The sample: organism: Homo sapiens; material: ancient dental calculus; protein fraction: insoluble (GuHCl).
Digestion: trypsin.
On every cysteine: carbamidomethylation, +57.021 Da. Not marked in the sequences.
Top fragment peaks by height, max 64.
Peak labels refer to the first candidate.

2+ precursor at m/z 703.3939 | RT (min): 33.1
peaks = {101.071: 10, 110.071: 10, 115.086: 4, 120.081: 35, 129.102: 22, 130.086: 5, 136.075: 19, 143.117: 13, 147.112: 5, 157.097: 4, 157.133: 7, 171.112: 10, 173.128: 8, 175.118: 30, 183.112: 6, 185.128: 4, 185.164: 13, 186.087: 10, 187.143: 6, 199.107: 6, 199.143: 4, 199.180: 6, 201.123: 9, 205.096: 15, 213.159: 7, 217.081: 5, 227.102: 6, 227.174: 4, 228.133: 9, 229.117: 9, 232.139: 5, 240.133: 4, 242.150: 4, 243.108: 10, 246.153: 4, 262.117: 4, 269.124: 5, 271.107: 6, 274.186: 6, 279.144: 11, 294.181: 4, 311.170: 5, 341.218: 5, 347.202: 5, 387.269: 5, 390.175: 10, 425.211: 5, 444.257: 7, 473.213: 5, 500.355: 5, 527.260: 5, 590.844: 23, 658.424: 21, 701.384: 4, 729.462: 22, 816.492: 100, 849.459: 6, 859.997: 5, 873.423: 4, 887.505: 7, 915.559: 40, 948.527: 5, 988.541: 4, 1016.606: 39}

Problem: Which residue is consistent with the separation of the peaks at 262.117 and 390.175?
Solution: The gap equals 128.058 and corresponds to glutamine (Q), which has a residue mass of 128.059.

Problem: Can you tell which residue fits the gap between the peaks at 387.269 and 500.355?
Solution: Between the peaks lies a gap of 113.086, matching leucine or isoleucine (L/I), for which the residue mass is 113.084.

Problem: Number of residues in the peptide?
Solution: Residues: 14.

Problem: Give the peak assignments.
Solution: 175.118 [y1 +R] | 274.186 [y2 +V] | 387.269 [y3 +L] | 500.355 [y4 +I] | 658.424 [y6 +GT] | 729.462 [y7 +A] | 816.492 [y8 +S] | 915.559 [y9 +V] | 1016.606 [y10 +T] | 205.096 [b2 +FG] | 262.117 [b3 +G] | 390.175 [b4 +Q] | 473.213 [b5-H2O] | 173.128 [internal TV-CO] | 183.112 [internal TV-H2O] | 185.164 [internal LV-CO] | 186.087 [internal GQ] | 199.180 [internal IL-CO] | 201.123 [internal TV] | 213.159 [internal LV] | 227.174 [internal IL] | 243.108 [internal GGQ] | 101.071 [immonium Q] | 120.081 [immonium F]

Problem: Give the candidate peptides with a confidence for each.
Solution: {"FGGQTVSAGTILVR": 0.99}

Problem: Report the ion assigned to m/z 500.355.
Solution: That's y4 at m/z 500.355, in other words the last 4 residues (ILVR), charge 1+.

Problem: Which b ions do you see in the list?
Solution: b2, b3 and b4.